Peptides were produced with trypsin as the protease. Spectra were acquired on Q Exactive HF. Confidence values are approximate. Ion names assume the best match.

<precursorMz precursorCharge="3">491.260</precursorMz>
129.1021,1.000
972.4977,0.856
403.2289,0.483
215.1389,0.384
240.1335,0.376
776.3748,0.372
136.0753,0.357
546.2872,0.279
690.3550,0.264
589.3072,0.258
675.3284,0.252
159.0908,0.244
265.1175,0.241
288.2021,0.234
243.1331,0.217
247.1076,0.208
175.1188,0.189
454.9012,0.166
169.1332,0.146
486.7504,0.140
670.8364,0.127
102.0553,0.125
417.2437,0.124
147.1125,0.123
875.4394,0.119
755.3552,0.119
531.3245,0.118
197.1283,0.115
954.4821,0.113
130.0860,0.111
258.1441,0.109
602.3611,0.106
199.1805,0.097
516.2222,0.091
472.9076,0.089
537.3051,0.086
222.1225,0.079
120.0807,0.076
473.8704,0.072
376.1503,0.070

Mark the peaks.
102.0553 is imm. E, 175.1188 is y1, 215.1389 is a2, 243.1331 is b2, 288.2021 is y2, 417.2437 is y3, 486.7504 is y8²⁺, 546.2872 is y4, 670.8364 is y11-H2O²⁺, 675.3284 is y5, 776.3748 is y6, 875.4394 is y7, 954.4821 is y8-H2O, 972.4977 is y8

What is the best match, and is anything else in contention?
LEEKPVTEEELR 99%

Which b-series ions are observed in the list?
b2.

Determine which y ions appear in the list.
y1, y2, y3, y4, y5, y6, y7 and y8.

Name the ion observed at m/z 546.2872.
Identity of m/z 546.2872: y4 - the last 4 residues (EELR), charge 1+.

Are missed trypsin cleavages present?
No, none.